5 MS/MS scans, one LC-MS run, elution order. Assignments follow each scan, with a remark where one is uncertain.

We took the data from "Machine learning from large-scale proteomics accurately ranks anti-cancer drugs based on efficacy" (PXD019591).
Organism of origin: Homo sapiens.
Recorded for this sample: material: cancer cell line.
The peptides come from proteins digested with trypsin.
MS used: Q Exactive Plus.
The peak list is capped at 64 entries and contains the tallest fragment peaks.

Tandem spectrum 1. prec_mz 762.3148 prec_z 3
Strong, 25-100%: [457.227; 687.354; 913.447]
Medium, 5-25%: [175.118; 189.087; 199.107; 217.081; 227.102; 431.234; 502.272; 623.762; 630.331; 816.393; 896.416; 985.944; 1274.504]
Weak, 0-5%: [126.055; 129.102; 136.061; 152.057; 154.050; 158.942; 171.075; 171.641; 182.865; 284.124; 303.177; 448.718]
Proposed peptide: SESGEKNEGS(ph)ESAPEGQAQQR (possible, 45%); else SES(ph)GEKNEGSESAPEGQAQQR (unlikely, 30%); else SESGEKNEGSES(ph)APEGQAQQR (unlikely, 20%)
The fragments leave the site open.
Source protein: Y-box-binding protein 1 (YBX1, P67809)
Measured neutral mass: 2283.923 Da
Matched peaks under the best match: 175.118: y1 | 303.177: y2 | 431.234: y3 | 502.272: y4 | 630.331: y5 | 687.354: y6 | 816.393: y7 | 913.447: y8 | 457.227: y8^2 | 217.081: b2 | 896.416: y8-NH3 | 448.718: y8-NH3^2 | 985.944: y19-H3PO4^2 | 1274.504: b13-H3PO4 | 189.087: a2 | 199.107: internal PE-CO | 227.102: internal PE | 284.124: internal PEG

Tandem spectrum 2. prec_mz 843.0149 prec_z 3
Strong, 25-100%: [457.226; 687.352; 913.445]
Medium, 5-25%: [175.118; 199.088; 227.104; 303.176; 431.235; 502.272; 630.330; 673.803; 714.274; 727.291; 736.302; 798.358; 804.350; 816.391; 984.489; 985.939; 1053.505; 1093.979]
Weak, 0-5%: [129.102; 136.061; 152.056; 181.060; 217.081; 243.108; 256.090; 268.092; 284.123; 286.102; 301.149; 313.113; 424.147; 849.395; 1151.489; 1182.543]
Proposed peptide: QNSESGEKNEGSES(ph)APEGQAQQR (probable, 90%); else QNSESGEKNEGS(ph)ESAPEGQAQQR (unlikely, 5%)
The fragments leave the site open.
PTMs: phosphorylation on S14
Precursor mass error: -1.1 ppm
Bond coverage: 11 of 22
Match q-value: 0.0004
Source protein: Y-box-binding protein 1 (YBX1, P67809)
Measured neutral mass: 2526.023 Da
Residues whose order the peaks leave open: Q1-N2, S3-E13
Matched peaks under the best match: 175.118: y1 | 303.176: y2 | 431.235: y3 | 502.272: y4 | 630.330: y5 | 687.352: y6 | 816.391: y7 | 913.445: y8 | 457.226: y8^2 | 984.489: y9 | 1151.489: y10 | 243.108: b2 | 1053.505: y10-H3PO4 | 1182.543: y11-H3PO4 | 849.395: y16-H3PO4^2 | 985.939: y19-H3PO4^2 | 1093.979: y21-H3PO4^2 | 313.113: b3-NH3 | 714.274: b7-H2O | 217.081: internal SE | 227.104: internal PE | 284.123: internal PEG

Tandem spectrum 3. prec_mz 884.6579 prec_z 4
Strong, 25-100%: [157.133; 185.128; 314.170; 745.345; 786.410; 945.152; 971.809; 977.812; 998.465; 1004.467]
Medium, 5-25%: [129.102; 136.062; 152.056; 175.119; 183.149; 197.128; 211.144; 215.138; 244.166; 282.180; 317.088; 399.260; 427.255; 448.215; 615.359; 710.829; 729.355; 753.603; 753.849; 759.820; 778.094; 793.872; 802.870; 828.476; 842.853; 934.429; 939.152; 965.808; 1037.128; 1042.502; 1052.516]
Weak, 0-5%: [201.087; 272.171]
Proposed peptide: ALELPLAASSIPRPRT(ph)PS(ph)PESHRS(ph)PAEGSER (unlikely, 35%); else ALELPLAAS(ph)SIPRPRTPS(ph)PESHRS(ph)PAEGSER (unlikely, 15%); else ALELPLAASS(ph)IPRPRTPS(ph)PESHRS(ph)PAEGSER (unlikely, 15%); else ALELPLAASSIPRPRT(ph)PS(ph)PES(ph)HRSPAEGSER (unlikely, 5%); else none of these (unlikely, 30%)
The fragments leave the site open.
Measured neutral mass: 3534.602 Da
Matched peaks under the best match: 175.119: y1 | 448.215: y4 | 745.345: y7 | 759.820: y13^2 | 1037.128: y27^3 | 185.128: b2 | 314.170: b3 | 427.255: b4 | 710.829: y13-H3PO4^2 | 842.853: y15-H3PO4^2 | 828.476: b16-H3PO4^2 | 157.133: a2 | 399.260: a4 | 183.149: internal LP-CO | 201.087: internal AE | 211.144: internal LP | 282.180: internal PLA

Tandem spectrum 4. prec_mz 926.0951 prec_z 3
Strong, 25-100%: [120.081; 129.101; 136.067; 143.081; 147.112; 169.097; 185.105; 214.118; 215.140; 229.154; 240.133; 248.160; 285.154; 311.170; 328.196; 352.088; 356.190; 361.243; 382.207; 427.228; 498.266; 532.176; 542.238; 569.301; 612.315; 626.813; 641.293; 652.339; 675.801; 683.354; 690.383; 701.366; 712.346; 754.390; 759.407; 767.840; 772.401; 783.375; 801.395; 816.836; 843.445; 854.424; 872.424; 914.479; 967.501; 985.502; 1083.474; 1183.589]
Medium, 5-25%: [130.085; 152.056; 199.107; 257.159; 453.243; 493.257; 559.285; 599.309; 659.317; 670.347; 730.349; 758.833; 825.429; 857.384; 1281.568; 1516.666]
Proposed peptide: AAAAAAAATMALAAP(ox)SS(ph)PT(ph)PESPTMLTK isolated at M+1 (likely, 65%); else AAAAAAAATM(ox)ALAAPSS(ph)PT(ph)PESPTMLTK isolated at M+1 (unlikely, 20%); else none of these (unlikely, 15%)
The fragments leave the site open.
Source protein: Inner centromere protein (INCENP, Q9NQS7)
Measured neutral mass: 2775.263 Da (M+1 peak)
Matched peaks under the best match: 147.112: y1 | 248.160: y2 | 361.243: y3 | 690.383: y6 | 1281.568: y11 | 641.293: y11^2 | 143.081: b2 | 214.118: b3 | 285.154: b4 | 356.190: b5 | 427.228: b6 | 498.266: b7 | 569.301: b8 | 670.347: b9 | 801.395: b10 | 872.424: b11 | 985.502: b12 | 129.101: y1-H2O | 130.085: y1-NH3 | 759.407: y7-H2O | 493.257: y9-H2O^2 | 1183.589: y11-H3PO4 | 675.801: y12-H3PO4^2 | 652.339: b9-H2O | 783.375: b10-H2O | 967.501: b12-H2O | 257.159: a4 | 328.196: a5 | 199.107: internal PT | 215.140: internal LT | 352.088: internal SS(ph)P

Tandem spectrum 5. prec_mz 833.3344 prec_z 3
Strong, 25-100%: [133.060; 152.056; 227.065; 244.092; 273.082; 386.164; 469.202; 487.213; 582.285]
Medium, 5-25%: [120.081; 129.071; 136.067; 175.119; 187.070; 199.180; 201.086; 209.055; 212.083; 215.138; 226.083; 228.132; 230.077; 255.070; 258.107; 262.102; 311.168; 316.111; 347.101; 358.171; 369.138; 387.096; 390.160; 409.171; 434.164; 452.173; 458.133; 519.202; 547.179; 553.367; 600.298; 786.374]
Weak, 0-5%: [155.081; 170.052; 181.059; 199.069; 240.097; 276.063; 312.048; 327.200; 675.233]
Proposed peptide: (carb)-DNLTLWTSDSAGEEC(cam)DAAEGAEN (possible, 40%); else none of these (possible, 60%)
Measured neutral mass: 2496.981 Da
Matched peaks: 133.060: y1 | 262.102: y2 | 390.160: y4 | 519.202: y5 | 273.082: b2 | 386.164: b3 | 487.213: b4 | 600.298: b5 | 786.374: b6 | 244.092: y2-H2O | 316.111: y3-NH3 | 255.070: b2-H2O | 369.138: b3-NH3 | 469.202: b4-H2O | 582.285: b5-H2O | 358.171: a3 | 187.070: internal GE | 201.086: internal AE | 215.138: internal LT | 228.132: internal NL | 240.097: internal AGE-H2O | 258.107: internal AGE | 276.063: internal C(cam)D | 347.101: internal C(cam)DA